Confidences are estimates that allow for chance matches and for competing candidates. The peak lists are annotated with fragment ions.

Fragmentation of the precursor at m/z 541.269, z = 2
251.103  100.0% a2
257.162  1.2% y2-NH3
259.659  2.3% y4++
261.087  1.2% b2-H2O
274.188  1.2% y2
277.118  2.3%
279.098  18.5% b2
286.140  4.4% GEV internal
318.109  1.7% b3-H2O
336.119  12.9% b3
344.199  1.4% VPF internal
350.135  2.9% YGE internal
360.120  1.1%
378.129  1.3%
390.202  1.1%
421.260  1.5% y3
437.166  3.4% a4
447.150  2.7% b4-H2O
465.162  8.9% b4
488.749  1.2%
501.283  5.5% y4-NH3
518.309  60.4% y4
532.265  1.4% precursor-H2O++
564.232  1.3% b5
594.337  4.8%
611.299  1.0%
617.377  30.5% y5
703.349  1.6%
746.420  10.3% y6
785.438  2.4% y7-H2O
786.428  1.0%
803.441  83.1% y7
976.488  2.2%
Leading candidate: DYGEVPFVR (confidence 99%)
Elemental formula: C50H72N12O15
Calculated mass: 1080.5240 Da
Matched intensity: 95%
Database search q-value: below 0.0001
Protein match: histidine kinase (MXAN_0612, Q1DEP3)
Location: 591-599
Organism: Myxococcus xanthus
Neutral mass: 1080.523 Da
Order not fixed by the main ion series: D1-Y2, V8-R9

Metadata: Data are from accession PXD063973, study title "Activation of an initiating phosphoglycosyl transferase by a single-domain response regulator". The specimen is from Myxococcus xanthus DK 1622. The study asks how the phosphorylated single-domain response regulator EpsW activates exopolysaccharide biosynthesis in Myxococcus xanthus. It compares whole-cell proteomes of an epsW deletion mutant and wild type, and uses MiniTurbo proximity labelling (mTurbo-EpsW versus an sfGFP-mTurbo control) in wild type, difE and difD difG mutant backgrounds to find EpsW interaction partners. Conditions of this sample: strain: DK1622 background; material: cells. Peptides were produced with trypsin as the protease. The mass spectrometer used was Orbitrap Exploris 480, with HCD as the fragmentation method.